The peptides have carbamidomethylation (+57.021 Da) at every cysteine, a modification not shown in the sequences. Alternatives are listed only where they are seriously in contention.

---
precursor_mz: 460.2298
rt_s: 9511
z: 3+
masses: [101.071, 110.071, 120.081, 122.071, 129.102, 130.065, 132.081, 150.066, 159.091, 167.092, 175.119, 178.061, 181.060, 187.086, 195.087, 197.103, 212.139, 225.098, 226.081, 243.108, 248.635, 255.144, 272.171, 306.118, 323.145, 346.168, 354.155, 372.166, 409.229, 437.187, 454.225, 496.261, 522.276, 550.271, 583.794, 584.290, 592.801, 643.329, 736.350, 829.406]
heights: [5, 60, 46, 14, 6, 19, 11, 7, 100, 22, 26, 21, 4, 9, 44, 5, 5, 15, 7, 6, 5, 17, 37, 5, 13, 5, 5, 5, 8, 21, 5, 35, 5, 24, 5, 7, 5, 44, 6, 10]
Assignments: imm. Q (101.071), imm. H (110.071), imm. F (120.081), imm. W (159.091), a2 (167.092), y1 (175.119), b2 (195.087), internal-SH-CO (197.103), internal-SH (225.098), internal-QN (243.108), y4++ (248.635), y2-NH3 (255.144), y2 (272.171), b3-NH3 (306.118), b3 (323.145), internal-FSH-H2O (354.155), internal-FSH (372.166), y3 (409.229), b4 (437.187), prec-H2O+++ (454.225), y4 (496.261), a5 (522.276), b5 (550.271), y9-H2O++ (583.794), y9-NH3++ (584.290), y9++ (592.801), y5 (643.329), b6 (736.350), y6 (829.406)
Matches:
1. GHQNLWFSHPR, 99%
Chemical formula: C63H87N21O15 | Precursor mass error: -1.1 ppm | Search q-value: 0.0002 | From protein: Small ribosomal subunit protein uS14 (Bma-rps-29, A0A1I9G6C9) | Position in protein: 2-12 | Taxon: Brugia malayi | Observed mass: 1377.668 Da | Order not shown by the fragments: G1-H2

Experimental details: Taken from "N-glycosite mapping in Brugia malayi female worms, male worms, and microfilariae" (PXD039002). Source species: Brugia malayi. Peptides were generated by digestion with trypsin. Tandem mass spectra were obtained on Q Exactive.